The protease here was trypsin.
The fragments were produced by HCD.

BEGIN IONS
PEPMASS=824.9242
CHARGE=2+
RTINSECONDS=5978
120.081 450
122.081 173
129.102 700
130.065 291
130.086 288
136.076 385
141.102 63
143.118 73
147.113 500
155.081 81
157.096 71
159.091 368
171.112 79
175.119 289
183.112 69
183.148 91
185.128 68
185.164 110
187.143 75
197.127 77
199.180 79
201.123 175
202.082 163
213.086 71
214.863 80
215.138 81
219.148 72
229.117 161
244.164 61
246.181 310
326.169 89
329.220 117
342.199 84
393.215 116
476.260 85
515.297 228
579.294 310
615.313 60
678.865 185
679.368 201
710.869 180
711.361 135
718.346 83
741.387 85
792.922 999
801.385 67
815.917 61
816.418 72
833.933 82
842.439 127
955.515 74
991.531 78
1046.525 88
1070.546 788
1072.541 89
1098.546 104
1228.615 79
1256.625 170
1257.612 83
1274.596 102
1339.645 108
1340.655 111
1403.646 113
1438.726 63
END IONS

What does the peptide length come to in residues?
Peptide length = 14 residues.

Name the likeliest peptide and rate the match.
LDLAGRDLTDWM(+15.99)VK, 0.98

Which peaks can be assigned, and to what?
| m/z | ion |
|---|---|
| 129.102 | y1-H2O |
| 130.086 | y1-NH3 |
| 147.113 | y1 |
| 159.091 | imm(W) |
| 201.123 | a2 |
| 229.117 | b2 |
| 246.181 | y2 |
| 329.220 | y3-CH4SO |
| 342.199 | b3 |
| 393.215 | y3 |
| 515.297 | y4-CH4SO |
| 579.294 | y4 |
| 678.865 | y12-CH4SO²⁺ |
| 679.368 | y12-CH4SO²⁺ 13C |
| 710.869 | y12²⁺ |
| 741.387 | b7 |
| 792.922 | parent-CH4SO²⁺ |
| 815.917 | parent-H2O²⁺ |
| 816.418 | parent-NH3²⁺ |
| 955.515 | b9 |
| 1070.546 | b10 |
| 1256.625 | b11 |
| 1403.646 | b12 |
| 1438.726 | b13-CH4SO |